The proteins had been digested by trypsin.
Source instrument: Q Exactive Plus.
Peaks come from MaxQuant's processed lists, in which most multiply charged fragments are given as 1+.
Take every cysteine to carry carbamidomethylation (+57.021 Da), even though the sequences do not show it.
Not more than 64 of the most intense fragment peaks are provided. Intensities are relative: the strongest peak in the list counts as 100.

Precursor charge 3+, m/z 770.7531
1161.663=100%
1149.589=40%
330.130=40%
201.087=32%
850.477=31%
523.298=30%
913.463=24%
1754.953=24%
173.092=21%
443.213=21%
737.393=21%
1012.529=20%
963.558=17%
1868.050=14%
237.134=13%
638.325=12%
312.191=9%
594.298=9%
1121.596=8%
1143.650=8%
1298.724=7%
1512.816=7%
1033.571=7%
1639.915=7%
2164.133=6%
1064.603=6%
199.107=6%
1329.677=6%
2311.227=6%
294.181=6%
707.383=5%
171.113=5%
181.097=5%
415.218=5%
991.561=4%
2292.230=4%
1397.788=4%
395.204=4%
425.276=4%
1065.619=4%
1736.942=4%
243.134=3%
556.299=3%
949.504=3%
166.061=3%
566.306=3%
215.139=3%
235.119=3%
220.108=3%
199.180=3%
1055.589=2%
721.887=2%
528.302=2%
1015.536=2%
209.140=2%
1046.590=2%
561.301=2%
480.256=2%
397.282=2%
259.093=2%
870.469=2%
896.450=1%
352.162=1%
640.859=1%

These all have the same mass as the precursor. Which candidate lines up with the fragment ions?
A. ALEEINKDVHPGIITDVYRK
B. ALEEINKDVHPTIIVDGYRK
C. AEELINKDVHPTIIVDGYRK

Option: C; peptide: AEELINKDVHPTIIVDGYRK. b and y ion matches: 13 for A, 18 for B and 21 for C.

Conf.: very strong, 99%
Fragment matches: 171.113 [PT-CO internal]; 173.092 [a2]; 181.097 [PT-H2O internal]; 199.107 [PT internal]; 201.087 [b2]; 209.140 [VH-CO internal]; 215.139 [TI internal]; 235.119 [HP internal]; 237.134 [VH internal]; 243.134 [EL internal]; 259.093 [EE internal]; 294.181 [PTI-H2O internal]; 312.191 [PTI internal]; 330.130 [b3]; 352.162 [DVH internal]; 415.218 [a4]; 425.276 [PTII internal]; 443.213 [b4]; 480.256 [KDVH internal]; 523.298 [y4]; 528.302 [a5]; 556.299 [b5]; 638.325 [y5]; 640.859 [y11-H2O++]; 721.887 [b13-H2O++]; 737.393 [y6]; 850.477 [y7]; 913.463 [b8]; 963.558 [y8]; 1012.529 [b9]; 1046.590 [y9-H2O]; 1055.589 [y18++]; 1064.603 [y9]; 1121.596 [a10]; 1143.650 [y10-H2O]; 1149.589 [b10]; 1161.663 [y10]; 1298.724 [y11]; 1329.677 [b12-H2O]; 1397.788 [y12]; 1512.816 [y13]; 1736.942 [y15-H2O]; 1754.953 [y15]; 1868.050 [y16]; 2164.133 [b19]